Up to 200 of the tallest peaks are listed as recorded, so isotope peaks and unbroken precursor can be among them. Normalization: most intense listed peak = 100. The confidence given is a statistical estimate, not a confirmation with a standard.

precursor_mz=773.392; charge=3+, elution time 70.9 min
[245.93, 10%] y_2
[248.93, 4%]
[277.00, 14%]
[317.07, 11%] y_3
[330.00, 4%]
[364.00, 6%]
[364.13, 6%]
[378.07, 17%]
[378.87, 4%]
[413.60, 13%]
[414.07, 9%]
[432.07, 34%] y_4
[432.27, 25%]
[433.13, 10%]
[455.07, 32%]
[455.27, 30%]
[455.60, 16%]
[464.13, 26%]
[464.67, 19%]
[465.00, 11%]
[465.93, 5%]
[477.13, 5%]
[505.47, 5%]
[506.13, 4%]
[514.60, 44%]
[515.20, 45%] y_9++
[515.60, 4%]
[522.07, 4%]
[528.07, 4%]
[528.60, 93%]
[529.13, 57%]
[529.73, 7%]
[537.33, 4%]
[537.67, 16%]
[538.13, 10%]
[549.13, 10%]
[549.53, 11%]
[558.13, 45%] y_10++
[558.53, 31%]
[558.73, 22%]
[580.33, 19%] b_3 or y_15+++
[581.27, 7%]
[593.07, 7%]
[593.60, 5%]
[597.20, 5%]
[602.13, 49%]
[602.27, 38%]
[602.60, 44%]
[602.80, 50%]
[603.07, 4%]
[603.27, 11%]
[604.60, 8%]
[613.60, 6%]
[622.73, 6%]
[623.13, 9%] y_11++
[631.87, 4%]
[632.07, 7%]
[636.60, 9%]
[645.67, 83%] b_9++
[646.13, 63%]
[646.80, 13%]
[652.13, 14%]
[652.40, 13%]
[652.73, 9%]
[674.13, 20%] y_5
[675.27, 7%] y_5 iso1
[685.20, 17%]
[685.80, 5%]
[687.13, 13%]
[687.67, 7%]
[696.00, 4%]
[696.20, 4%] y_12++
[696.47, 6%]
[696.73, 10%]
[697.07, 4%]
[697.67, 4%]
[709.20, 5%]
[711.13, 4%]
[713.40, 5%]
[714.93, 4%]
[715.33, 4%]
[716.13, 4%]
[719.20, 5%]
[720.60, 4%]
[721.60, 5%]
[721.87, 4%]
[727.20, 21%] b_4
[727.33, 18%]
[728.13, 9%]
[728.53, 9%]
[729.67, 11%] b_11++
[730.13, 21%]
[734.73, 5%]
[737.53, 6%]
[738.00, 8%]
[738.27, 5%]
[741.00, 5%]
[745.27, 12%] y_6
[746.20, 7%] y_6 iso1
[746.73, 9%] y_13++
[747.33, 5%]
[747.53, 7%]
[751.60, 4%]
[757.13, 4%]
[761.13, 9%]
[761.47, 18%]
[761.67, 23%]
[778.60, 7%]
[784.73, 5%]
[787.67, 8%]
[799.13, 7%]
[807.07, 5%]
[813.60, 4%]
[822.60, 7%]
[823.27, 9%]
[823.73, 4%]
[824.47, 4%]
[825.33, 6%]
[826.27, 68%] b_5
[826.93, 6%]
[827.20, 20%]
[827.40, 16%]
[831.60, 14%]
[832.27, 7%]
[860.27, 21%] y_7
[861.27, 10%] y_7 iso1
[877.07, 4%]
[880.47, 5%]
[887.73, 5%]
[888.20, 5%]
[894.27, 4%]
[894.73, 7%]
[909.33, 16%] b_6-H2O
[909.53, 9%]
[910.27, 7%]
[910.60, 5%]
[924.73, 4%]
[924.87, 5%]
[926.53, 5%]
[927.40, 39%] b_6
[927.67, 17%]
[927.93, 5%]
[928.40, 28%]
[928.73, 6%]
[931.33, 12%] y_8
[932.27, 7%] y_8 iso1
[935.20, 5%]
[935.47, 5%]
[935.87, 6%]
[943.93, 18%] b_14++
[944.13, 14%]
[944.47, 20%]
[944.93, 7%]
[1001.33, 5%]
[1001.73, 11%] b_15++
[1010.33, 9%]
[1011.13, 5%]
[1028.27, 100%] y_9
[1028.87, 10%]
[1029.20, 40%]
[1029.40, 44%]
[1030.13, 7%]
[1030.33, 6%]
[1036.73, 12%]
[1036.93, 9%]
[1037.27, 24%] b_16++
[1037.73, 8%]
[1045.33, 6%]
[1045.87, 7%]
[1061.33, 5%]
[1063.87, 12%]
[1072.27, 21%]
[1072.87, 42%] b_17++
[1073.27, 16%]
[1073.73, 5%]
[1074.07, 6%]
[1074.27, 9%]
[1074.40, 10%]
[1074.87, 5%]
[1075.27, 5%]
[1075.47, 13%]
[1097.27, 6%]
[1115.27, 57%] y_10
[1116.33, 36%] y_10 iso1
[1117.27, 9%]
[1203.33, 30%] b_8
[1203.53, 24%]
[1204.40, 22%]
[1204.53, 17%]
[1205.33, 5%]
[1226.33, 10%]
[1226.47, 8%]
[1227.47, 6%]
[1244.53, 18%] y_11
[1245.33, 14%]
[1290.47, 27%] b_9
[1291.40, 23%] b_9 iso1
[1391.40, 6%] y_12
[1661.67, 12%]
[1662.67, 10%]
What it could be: {"[+304.2071]-GFAFVTFESPADAK[+114.0317]DAAR": "90%"}
Elemental formula: C99[13C]7H157N23[15N]2O33
Calculated mass: 2317.1551 Da
Intensity explained: 32%
Cleavages seen: 14 of 17
Neutral mass: 2317.154 Da
Order not fixed by the main ion series: G1-F4

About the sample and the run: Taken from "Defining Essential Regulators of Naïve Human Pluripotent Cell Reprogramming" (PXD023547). Sample origin: Homo sapiens. Dual cross-linking (DSG, formaldehyde), feeder depletion, nuclear chromatin sonication, anti-PCGF3+5 immunoprecipitation, on-bead trypsin digestion, TMT 16-plex labelling (qPLEX-RIME), Orbitrap Fusion Lumos LC-MS/MS; processed in Proteome Discoverer. Experimental condition: material: pluripotent stem cell chromatin; extract: anti-PCGF3+5 chromatin immunoprecipitation (RIME). Digestion of the proteins employed trypsin. Spectra were acquired by CID fragmentation; the instrument was Orbitrap Fusion Lumos. MS2 resolution: low (0.5 m/z tolerance).